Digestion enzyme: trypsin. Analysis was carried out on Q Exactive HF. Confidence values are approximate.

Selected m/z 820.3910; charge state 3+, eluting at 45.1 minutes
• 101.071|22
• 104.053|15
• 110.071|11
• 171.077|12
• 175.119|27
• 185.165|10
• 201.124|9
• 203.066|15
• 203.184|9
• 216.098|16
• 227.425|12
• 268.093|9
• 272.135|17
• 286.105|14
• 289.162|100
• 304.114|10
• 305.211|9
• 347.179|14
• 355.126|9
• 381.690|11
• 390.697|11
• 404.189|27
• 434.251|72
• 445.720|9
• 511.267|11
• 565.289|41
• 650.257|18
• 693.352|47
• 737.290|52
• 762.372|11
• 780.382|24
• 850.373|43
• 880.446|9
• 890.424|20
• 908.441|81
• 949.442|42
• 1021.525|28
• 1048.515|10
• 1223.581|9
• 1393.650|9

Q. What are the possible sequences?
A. [+304.2054]-EMQSQISDTSVVLSMDN[+0.9840]NR, very strong

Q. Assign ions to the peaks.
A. y1 175.119 | y2 289.162 | y3 404.189 | y5 650.257 | y6 737.290 | y7 850.373 | y8 949.442 | y9 1048.515 | b1 434.251 | b2 565.289 | b3 693.352 | b4 780.382 | b5 908.441 | b6 1021.525 | b8 1223.581 | y2-NH3 272.135 | b4-H2O 762.372 | b5-H2O 890.424 | b10-H2O 1393.650 | a5 880.446 | int IS 201.124 | int SD 203.066 | int QS 216.098 | int SDT-H2O 286.105 | int SDT 304.114 | immonium Q 101.071 | immonium M 104.053 | intact tag 305.211

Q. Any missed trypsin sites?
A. No missed cleavages.

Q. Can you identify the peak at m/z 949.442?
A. Identity of m/z 949.442: y8 - the last 8 residues (VLSMDNNR), charge 1+.